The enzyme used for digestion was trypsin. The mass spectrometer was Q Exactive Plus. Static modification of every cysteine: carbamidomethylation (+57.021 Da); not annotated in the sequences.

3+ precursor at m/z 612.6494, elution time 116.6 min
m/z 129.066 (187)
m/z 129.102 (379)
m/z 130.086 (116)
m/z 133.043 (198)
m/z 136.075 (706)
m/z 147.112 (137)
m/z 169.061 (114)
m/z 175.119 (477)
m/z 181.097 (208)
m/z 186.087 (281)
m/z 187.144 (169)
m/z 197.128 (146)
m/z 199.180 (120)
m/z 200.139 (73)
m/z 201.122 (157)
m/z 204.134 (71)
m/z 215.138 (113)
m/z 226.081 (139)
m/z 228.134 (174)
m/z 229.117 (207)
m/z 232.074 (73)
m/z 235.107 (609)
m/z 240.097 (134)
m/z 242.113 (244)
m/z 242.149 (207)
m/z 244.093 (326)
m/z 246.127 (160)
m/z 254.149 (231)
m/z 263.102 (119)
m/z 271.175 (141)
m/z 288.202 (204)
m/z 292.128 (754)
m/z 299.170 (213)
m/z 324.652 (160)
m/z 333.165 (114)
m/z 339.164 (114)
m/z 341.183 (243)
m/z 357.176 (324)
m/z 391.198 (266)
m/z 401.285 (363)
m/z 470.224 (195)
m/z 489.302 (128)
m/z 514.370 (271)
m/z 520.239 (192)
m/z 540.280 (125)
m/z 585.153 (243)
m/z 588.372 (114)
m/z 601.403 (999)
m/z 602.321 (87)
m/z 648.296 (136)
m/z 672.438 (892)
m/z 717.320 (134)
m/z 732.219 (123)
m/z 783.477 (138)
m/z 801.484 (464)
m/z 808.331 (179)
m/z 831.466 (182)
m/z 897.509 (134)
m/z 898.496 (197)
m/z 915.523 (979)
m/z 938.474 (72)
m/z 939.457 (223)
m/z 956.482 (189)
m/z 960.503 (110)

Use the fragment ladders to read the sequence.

Precursor record: m/z 612.6494 | charge 3+ | neutral mass 1834.926 Da.

y series | from C-terminus | start H2O + H+ (19.018):
y1 175.119: +156.101 = R
y2 288.202: +113.083 = L/I
y3 401.285: +113.083 = L/I
y4 514.370: +113.085 = L/I
y5 601.403: +87.033 = S
y6 672.438: +71.035 = A
y7 801.484: +129.046 = E
y8 915.523: +114.039 = N
Last y ion to whole peptide (MH+): 920.41 = a gap, left open

Beginning at a proton (1.007), read the b ions from the N-terminus:
b2 292.128: +291.121 = a gap (could be Q + Y, in either order)
b3 391.198: +99.070 = V
b4 520.239: +129.041 = E
b5 648.296: +128.057 = Q
b6 808.331: +160.035 = C(+57.02)

The complement of y 915.523 lies 113.09 from b 808.331: L/I

These steps get as far as [gap 291.121]VEQCLNEASLLLR, leaving the gaps open. Read L as L or I.

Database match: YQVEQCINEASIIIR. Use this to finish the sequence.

291.121 Da is YQ, whose residues add up to 291.122.
Peptide mass: 1834.925 Da (calculated).

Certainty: 99%
Peak labels: 133.043: imm. C(cam), 136.075: imm. Y, 175.119: y1, 200.139: QV-CO internal, 201.122: SI internal, 226.081: NE-H2O internal, 228.134: QV internal, 229.117: VE internal, 244.093: NE internal, 271.175: y2-NH3, 288.202: y2, 292.128: b2, 339.164: QVE-H2O internal, 357.176: QVE internal, 391.198: b3, 401.285: y3, 514.370: y4, 520.239: b4, 601.403: y5, 648.296: b5, 672.438: y6, 783.477: y7-H2O, 801.484: y7, 808.331: b6, 897.509: y8-H2O, 898.496: y8-NH3, 915.523: y8